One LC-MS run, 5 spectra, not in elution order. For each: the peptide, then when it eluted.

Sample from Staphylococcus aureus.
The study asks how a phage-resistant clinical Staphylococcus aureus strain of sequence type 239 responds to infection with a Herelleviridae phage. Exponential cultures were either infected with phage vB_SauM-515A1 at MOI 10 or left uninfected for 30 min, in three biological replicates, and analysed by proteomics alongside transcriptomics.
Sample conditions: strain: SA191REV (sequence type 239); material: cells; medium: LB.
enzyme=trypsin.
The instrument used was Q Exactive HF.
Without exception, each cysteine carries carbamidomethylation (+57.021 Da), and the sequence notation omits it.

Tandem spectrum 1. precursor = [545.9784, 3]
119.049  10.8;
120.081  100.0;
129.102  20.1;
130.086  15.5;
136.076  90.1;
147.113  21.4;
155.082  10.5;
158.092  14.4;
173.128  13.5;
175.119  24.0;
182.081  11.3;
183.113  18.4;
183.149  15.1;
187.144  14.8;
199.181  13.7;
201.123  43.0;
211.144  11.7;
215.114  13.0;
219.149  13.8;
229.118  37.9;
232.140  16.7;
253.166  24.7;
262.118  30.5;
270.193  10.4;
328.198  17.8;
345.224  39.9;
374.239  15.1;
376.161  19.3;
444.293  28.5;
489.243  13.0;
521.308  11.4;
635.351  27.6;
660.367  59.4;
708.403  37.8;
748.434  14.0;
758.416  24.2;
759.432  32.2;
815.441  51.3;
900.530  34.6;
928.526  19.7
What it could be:
1) LRPLYDGLYTVLGR, 0.99
Identified fragments: 175.119 is y1; 232.140 is y2; 345.224 is y3; 444.293 is y4; 708.403 is y6; 635.351 is y11++; 270.193 is b2; 758.416 is b6; 815.441 is b7; 928.526 is b8; 158.092 is y1-NH3; 215.114 is y2-NH3; 328.198 is y3-NH3; 253.166 is b2-NH3; 900.530 is a8; 173.128 is internal TV-CO; 183.113 is internal TV-H2O; 183.149 is internal PL-CO; 201.123 is internal TV; 211.144 is internal PL; 136.076 is immonium Y
Recorded at 92.3 min

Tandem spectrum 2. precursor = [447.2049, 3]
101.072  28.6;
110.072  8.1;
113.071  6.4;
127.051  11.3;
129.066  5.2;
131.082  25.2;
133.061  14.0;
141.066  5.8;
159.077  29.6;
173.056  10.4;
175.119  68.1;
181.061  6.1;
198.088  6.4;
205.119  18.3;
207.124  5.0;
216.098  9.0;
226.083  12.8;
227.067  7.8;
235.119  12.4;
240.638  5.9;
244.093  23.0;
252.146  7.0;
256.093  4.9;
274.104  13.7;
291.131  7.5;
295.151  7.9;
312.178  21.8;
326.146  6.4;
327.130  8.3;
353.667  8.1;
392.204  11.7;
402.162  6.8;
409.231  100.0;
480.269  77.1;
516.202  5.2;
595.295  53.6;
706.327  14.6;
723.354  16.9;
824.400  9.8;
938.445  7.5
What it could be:
1) TGDQNTQDAPHR, 0.99
Identified fragments: 175.119 is y1; 312.178 is y2; 409.231 is y3; 205.119 is y3++; 480.269 is y4; 240.638 is y4++; 595.295 is y5; 723.354 is y6; 824.400 is y7; 938.445 is y8; 159.077 is b2; 274.104 is b3; 402.162 is b4; 516.202 is b5; 295.151 is y2-NH3; 392.204 is y3-NH3; 706.327 is y6-NH3; 353.667 is y6-NH3++; 141.066 is b2-H2O; 256.093 is b3-H2O; 131.082 is a2; 173.056 is internal GD; 198.088 is internal NT-H2O; 207.124 is internal PH-CO; 216.098 is internal NT; 235.119 is internal PH; 244.093 is internal DQ; 101.072 is immonium Q; 110.072 is immonium H
Recorded at 28.1 min

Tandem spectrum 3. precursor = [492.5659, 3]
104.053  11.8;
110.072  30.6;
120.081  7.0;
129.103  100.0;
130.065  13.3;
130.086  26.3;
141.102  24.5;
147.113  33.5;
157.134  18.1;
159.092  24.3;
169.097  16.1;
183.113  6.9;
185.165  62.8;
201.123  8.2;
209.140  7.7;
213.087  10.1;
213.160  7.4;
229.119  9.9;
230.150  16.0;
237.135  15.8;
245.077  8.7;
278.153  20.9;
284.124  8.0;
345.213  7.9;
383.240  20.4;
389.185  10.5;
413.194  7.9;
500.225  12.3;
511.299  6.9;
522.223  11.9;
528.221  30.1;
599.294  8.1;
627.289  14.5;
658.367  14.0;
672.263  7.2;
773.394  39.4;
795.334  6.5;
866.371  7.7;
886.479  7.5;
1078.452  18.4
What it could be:
1) PATKPDASWDEMK, 0.99
Identified fragments: 147.113 is y1; 278.153 is y2; 522.223 is y4; 795.334 is y6; 866.371 is y7; 1078.452 is y9; 169.097 is b2; 129.103 is y1-H2O; 130.086 is y1-NH3; 389.185 is y3-H2O; 141.102 is a2; 284.124 is internal PDA; 672.263 is internal PDASWD; 104.053 is immonium M; 159.092 is immonium W
Recorded at 51.1 min

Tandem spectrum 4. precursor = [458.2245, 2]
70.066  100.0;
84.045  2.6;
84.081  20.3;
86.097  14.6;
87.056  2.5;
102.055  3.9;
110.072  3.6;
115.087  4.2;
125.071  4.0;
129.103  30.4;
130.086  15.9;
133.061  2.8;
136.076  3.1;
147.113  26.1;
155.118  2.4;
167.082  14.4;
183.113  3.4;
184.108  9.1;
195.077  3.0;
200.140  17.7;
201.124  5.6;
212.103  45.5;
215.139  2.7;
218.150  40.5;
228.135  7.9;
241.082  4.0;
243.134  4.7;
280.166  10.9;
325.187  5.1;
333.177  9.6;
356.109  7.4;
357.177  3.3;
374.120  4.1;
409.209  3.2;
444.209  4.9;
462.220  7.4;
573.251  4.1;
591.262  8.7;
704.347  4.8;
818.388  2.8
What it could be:
1) PNIEEDAK, 0.99
Identified fragments: 147.113 is y1; 218.150 is y2; 333.177 is y3; 462.220 is y4; 591.262 is y5; 704.347 is y6; 818.388 is y7; 212.103 is b2; 325.187 is b3; 129.103 is y1-H2O; 130.086 is y1-NH3; 200.140 is y2-H2O; 201.124 is y2-NH3; 444.209 is y4-H2O; 573.251 is y5-H2O; 195.077 is b2-NH3; 184.108 is a2; 215.139 is internal IE-CO; 228.135 is internal NI; 243.134 is internal IE; 356.109 is internal EED-H2O; 357.177 is internal NIE; 374.120 is internal EED; 70.066 is immonium P; 84.045 is immonium E-H2O; 84.081 is immonium K-NH3; 86.097 is immonium L/I; 87.056 is immonium N; 102.055 is immonium E
Recorded at 36.7 min

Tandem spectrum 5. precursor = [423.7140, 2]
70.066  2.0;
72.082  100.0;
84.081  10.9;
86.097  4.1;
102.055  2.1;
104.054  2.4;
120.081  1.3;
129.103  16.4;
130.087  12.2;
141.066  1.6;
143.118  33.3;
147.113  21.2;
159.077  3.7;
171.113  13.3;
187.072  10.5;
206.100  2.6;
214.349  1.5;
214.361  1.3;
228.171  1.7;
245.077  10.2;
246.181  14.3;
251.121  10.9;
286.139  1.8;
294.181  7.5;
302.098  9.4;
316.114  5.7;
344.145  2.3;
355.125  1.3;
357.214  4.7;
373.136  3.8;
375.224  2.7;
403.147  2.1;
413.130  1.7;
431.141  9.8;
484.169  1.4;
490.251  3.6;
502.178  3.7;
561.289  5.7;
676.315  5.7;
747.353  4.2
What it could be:
1) VADADEVK, 0.99
Identified fragments: 147.113 is y1; 246.181 is y2; 375.224 is y3; 490.251 is y4; 561.289 is y5; 676.315 is y6; 747.353 is y7; 171.113 is b2; 286.139 is b3; 129.103 is y1-H2O; 130.087 is y1-NH3; 228.171 is y2-H2O; 357.214 is y3-H2O; 143.118 is a2; 159.077 is internal AD-CO; 187.072 is internal AD; 245.077 is internal DE; 302.098 is internal DAD; 316.114 is internal ADE; 344.145 is internal DEV; 373.136 is internal ADAD; 431.141 is internal DADE; 72.082 is immonium V; 84.081 is immonium K-NH3; 102.055 is immonium E
Recorded at 33.2 min